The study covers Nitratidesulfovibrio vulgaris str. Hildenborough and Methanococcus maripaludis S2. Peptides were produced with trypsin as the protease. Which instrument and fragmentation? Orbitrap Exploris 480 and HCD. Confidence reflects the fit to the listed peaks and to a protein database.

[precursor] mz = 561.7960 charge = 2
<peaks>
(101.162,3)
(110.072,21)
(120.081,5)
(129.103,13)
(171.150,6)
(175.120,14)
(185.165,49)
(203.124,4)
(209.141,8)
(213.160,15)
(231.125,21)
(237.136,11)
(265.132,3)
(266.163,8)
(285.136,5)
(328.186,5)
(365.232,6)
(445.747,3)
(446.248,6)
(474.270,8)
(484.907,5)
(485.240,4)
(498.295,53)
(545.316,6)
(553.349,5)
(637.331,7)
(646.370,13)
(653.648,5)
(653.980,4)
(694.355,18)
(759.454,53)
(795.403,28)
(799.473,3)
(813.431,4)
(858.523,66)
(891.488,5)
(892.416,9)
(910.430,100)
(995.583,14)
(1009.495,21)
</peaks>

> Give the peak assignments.
mz,ion
175.12,y1
185.17,a2
213.16,b2
328.19,b3
474.27,y4
637.33,y5
694.36,y6
795.40,y7
892.42,y8-H2O
910.43,y8
1009.50,y9

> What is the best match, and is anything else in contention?
IVDTGYGIER
Assignment confidence: 99%
Other contenders: nothing close
Likely co-fragmented peptide: KHVLTWLAR, 2+, precursor 562.34. Ions: b2 266.16, b3 365.23, y5 646.37, y6 759.45, y7 858.52, y8 995.58